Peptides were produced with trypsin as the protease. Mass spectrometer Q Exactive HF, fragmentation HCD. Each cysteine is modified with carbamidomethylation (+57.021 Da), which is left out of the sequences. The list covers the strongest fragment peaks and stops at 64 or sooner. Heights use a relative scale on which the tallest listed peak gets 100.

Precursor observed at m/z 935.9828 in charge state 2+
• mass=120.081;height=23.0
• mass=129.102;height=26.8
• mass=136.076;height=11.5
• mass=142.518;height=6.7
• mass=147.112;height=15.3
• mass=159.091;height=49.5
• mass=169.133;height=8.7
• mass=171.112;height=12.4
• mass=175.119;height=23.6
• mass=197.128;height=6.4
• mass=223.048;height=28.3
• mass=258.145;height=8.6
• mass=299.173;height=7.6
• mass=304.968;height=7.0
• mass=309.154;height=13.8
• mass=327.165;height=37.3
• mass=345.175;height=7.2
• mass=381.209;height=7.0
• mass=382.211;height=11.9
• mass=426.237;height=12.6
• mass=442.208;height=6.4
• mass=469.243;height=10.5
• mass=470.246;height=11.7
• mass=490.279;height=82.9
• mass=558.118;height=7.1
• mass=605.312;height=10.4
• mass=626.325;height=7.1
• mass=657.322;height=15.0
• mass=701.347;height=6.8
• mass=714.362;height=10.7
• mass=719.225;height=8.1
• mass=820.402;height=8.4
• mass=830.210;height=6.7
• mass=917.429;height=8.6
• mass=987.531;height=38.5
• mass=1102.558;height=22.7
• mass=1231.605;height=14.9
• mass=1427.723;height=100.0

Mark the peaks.
y1: 175.119
y6: 626.325
y9: 987.531
y10: 1102.558
y11: 1231.605
y13: 1427.723
y13^2+: 714.362
b2: 171.112
b3: 258.145
b4: 345.175
y12-NH3^2+: 657.322
b4-H2O: 327.165
b5-H2O: 426.237
int. VP-CO: 169.133
int. VP: 197.128
F immonium: 120.081

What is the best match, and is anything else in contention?
VASSVPVEN(+0.98)FTIHGGLSR 0.99